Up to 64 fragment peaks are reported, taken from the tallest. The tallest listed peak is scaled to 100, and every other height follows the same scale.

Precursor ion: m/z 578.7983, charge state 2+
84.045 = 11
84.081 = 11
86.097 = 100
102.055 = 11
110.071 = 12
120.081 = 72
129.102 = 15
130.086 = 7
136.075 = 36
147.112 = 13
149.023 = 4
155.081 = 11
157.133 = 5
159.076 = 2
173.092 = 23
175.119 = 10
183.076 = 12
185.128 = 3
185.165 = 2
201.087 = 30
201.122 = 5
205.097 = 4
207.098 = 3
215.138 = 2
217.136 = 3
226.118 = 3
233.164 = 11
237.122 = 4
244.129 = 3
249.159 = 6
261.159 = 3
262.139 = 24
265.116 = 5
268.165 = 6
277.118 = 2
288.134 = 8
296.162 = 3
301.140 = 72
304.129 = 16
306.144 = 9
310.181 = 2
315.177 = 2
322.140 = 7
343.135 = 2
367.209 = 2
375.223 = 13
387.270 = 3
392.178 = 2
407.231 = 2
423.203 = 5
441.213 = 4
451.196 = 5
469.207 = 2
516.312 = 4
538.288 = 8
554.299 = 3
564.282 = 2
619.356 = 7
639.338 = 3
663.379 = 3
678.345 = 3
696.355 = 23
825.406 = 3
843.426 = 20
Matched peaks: 84.045 -> immonium E-H2O | 84.081 -> immonium K-NH3 | 86.097 -> immonium L/I | 102.055 -> a1 | 120.081 -> immonium F | 129.102 -> y1-H2O | 130.086 -> y1-NH3 | 136.075 -> immonium Y | 147.112 -> y1 | 157.133 -> internal AI-CO | 159.076 -> internal GT | 173.092 -> a2 | 183.076 -> b2-H2O | 185.128 -> internal AI | 201.087 -> b2 | 205.097 -> internal FG | 233.164 -> internal IF-CO | 237.122 -> internal TY-CO | 244.129 -> y2-H2O | 261.159 -> internal IF | 262.139 -> y2 | 265.116 -> internal TY | 288.134 -> internal FGT-H2O | 296.162 -> b3-H2O | 304.129 -> internal GTY-H2O | 306.144 -> internal FGT | 322.140 -> internal GTY | 375.223 -> y3 | 392.178 -> internal YID | 469.207 -> internal FGTY | 538.288 -> y4 | 639.338 -> y5 | 678.345 -> y6-H2O | 696.355 -> y6 | 825.406 -> y7-H2O | 843.426 -> y7
Ranked matches:
  EAIFGTYIDK, 0.99
Modified residues: none | Formula: C54H81N11O17 | Precursor mass error: +0.7 ppm | Bonds covered: 8 of 9 | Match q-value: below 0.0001 | Organism: Schistosoma mansoni | Precursor neutral mass: 1155.582 Da

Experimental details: Organism(s): Schistosoma mansoni. Recorded for this sample: material: male head; time: adult, 45 days after mouse infection; sex: male. Proteolytic enzyme: trypsin.